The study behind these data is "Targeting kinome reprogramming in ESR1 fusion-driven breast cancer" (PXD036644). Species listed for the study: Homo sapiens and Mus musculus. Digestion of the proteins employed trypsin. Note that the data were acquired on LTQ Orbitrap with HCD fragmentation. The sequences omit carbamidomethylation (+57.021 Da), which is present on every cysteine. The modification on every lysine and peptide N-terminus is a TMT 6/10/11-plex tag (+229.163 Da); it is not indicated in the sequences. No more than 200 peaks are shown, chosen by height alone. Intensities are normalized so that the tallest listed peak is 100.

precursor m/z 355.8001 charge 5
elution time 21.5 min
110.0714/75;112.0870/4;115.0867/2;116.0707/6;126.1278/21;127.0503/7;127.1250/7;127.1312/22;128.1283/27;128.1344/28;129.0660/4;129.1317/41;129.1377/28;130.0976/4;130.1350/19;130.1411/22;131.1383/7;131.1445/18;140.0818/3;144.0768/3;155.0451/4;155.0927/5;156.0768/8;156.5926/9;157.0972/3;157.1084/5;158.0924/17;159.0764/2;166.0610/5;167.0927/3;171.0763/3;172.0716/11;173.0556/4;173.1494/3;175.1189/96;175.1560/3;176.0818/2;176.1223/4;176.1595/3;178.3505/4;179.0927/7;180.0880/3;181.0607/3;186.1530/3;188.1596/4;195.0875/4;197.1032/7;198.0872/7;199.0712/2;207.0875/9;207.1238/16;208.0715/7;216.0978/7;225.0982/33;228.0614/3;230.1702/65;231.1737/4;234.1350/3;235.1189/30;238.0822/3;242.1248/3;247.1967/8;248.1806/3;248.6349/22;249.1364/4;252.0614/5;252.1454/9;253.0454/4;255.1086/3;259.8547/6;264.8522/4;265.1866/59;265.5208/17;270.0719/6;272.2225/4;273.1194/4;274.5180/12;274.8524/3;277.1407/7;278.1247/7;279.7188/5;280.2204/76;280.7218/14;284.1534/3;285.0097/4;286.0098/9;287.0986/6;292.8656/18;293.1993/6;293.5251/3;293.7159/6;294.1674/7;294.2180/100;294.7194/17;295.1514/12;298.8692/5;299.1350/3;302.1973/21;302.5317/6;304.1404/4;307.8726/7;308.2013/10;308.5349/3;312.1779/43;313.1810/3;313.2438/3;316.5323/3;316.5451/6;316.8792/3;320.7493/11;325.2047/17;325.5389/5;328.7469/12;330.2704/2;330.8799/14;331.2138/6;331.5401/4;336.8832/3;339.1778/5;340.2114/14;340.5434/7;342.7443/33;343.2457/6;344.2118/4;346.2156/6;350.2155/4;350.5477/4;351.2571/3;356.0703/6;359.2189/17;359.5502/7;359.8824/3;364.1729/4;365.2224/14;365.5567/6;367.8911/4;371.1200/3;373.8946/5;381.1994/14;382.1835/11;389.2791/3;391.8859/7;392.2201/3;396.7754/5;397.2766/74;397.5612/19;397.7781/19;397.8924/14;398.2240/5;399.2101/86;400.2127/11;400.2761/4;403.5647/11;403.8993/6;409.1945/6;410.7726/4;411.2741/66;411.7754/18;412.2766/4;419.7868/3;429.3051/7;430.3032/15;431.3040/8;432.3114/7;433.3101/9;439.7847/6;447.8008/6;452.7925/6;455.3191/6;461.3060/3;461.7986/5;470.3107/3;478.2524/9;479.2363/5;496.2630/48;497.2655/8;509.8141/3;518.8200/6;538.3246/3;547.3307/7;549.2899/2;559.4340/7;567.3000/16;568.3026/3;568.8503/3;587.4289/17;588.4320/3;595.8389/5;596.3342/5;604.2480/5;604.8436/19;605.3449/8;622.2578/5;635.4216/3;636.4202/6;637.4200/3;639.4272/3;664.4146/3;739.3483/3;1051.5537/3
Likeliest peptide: KPHTNGDAPSHR
ID confidence: near certain, 99%
Theoretical neutral mass: 1773.9640 Da
Bonds covered: 11 of 11
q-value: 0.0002
Source protein: TBC1 domain family member 15 (TBC1D15, Q8TC07)
Protein positions: 109-120
Neutral mass: 1773.964 Da
Residues the ladder does not order: none
Identified fragments: 110.0714: H immonium; 112.0870: R-NH3 immonium; 126.1278: tag reporter; 127.1250: tag reporter; 127.1312: tag reporter; 128.1283: tag reporter; 128.1344: tag reporter; 129.1317: tag reporter; 129.1377: tag reporter; 130.1350: tag reporter; 130.1411: tag reporter; 131.1383: tag reporter; 131.1445: tag reporter; 144.0768: internal NG-CO; 156.5926: y2^2; 157.1084: y1-H2O; 158.0924: y1-NH3; 172.0716: internal NG; 173.0556: internal GD; 175.1189: y1; 176.1223: y1 iso1; 197.1032: internal SH-CO; 198.0872: internal TN-H2O; 207.0875: internal SH-H2O; 207.1238: internal PH-CO; 216.0978: internal TN; 225.0982: internal SH; 230.1702: cleaved tag; 231.1737: cleaved tag iso1; 235.1189: internal PH; 248.6349: y4^2; 249.1364: y4^2 iso1; 255.1086: internal TNG-H2O; 273.1194: internal TNG; 274.5180: b3^3; 274.8524: b3^3 iso1; 284.1534: y5^2; 287.0986: internal NGD; 294.1674: y2-H2O; 294.2180: b1^2; 294.7194: b1^2 iso1; 295.1514: y2-NH3; 308.2013: b4^3; 308.5349: b4^3 iso1; 312.1779: y2; 313.1810: y2 iso1; 342.7443: b2^2; 343.2457: b2^2 iso1; 346.2156: b5^3; 365.2224: b6^3; 365.5567: b6^3 iso1; 381.1994: y3-H2O; 382.1835: y3-NH3; 399.2101: y3; 400.2127: y3 iso1; 403.5647: b7^3; 403.8993: b7^3 iso1; 411.2741: b3^2; 411.7754: b3^2 iso1; 412.2766: b3^2 iso2; 452.7925: b4-H2O^2; 461.7986: b4^2; 478.2524: y4-H2O; 479.2363: y4-NH3; 496.2630: y4; 497.2655: y4 iso1; 509.8141: b5-H2O^2; 518.8200: b5^2; 538.3246: b6-H2O^2; 547.3307: b6^2; 549.2899: y5-H2O; 559.4340: a1; 567.3000: y5; 568.3026: y5 iso1; 587.4289: b1; 588.4320: b1 iso1; 595.8389: b7-H2O^2; 604.8436: b7^2; 605.3449: b7^2 iso1; 622.2578: internal PHTNGD; 739.3483: y7